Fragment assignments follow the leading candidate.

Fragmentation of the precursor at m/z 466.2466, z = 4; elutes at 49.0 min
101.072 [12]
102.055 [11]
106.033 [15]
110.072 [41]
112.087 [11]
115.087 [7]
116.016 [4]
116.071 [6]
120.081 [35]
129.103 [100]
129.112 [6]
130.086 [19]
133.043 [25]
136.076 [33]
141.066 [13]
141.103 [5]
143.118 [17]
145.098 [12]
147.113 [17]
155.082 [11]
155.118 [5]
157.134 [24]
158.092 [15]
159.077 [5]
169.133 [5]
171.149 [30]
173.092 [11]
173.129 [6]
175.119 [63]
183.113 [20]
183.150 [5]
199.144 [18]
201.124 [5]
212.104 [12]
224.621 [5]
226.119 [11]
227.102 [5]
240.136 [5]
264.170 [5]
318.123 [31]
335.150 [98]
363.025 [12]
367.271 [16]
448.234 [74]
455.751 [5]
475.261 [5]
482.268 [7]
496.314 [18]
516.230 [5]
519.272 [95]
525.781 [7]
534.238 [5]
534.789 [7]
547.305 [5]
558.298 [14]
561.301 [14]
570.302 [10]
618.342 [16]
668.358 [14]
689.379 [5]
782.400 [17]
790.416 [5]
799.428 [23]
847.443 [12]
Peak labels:
335.15  y2
519.27  y4
448.23  y3
175.12  y1
318.12  y2-NH3
133.04  imm C(cam)
618.34  y5
158.09  y1-NH3
847.44  y8
112.09  imm R-NH3
115.09  a1
129.11  imm R
224.62  y3²⁺
689.38  y6
Ranked matches:
* (+43.01)-VIMITGDNKGTAVAIC(+57.02)R (prob. 99%)
Modifications: carbamylation on the N-terminus and carbamidomethylation on C16
Chemical formula: C77H136N24O25S2
Calculated monoisotopic mass: 1860.9550 Da
Mass error: +1.2 ppm
Share of listed intensity explained: 39%
Backbone bonds with an ion: 7 of 16
Measured neutral mass: 1860.957 Da

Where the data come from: The sample material stems from Homo sapiens. Sample details: material: peripheral blood mononuclear cells; treatment: inflammatory stimulation; extract: cytoplasmic protein fraction; method: Q Exactive, shotgun LC-MS/MS. Protease: trypsin. Ions fragmented via HCD.